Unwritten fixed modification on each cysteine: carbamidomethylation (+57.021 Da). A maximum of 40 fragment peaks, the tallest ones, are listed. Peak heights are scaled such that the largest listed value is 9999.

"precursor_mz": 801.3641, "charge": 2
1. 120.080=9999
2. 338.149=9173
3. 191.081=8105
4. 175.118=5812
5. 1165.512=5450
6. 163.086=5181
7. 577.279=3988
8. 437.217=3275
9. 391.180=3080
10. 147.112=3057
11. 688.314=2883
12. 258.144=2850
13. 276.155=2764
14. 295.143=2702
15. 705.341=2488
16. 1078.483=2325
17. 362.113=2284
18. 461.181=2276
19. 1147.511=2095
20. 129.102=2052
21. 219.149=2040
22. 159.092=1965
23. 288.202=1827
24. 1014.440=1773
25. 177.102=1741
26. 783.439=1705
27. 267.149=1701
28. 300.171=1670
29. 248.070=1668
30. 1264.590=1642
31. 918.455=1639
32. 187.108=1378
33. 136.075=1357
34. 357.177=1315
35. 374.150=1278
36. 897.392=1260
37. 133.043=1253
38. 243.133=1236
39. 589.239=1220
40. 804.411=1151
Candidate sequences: {"(+43.01)-FFVSCNVQSVDEK": "99%"}
PTMs: carbamylation on the N-terminus; Chemical formula: C69H104N18O24S; Theoretical neutral mass: 1600.7192 Da; Precursor error: -3.4 ppm; Share of listed intensity explained: 75%; Source protein: Acyl-coenzyme A thioesterase THEM4 (THEM4, Q5T1C6); Residues: 208-220; Neutral mass: 1600.714 Da; Order not shown by the fragments: S9-V10
Fragment matches: 147.112 [y1 +K], 276.155 [y2 +E], 391.180 [y3 +D], 577.279 [y5 +SV], 705.341 [y6 +Q], 804.411 [y7 +V], 918.455 [y8 +N], 1078.483 [y9 +C], 1165.512 [y10 +S], 1264.590 [y11 +V], 191.081 [b1 +(+43.01)-F], 338.149 [b2 +F], 437.217 [b3 +V], 897.392 [b7], 129.102 [y1-H2O], 258.144 [y2-H2O], 374.150 [y3-NH3], 688.314 [y6-NH3], 1147.511 [y10-H2O], 163.086 [a1], 187.108 [VS internal], 248.070 [SC internal], 362.113 [SCN internal], 461.181 [VSCN internal], 120.080 [Imm-F], 133.043 [Imm-C(cam)]

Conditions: The sample under study is from Homo sapiens. Recorded for this sample: clinical group: histologically normal; time: adult; material: CD4+ T cells; extract: basic reversed-phase peptide fractionation; method: basic reversed-phase fractionation, LTQ Orbitrap Elite; fraction: 24. Cleaved with trypsin. Note that fragmentation was by HCD.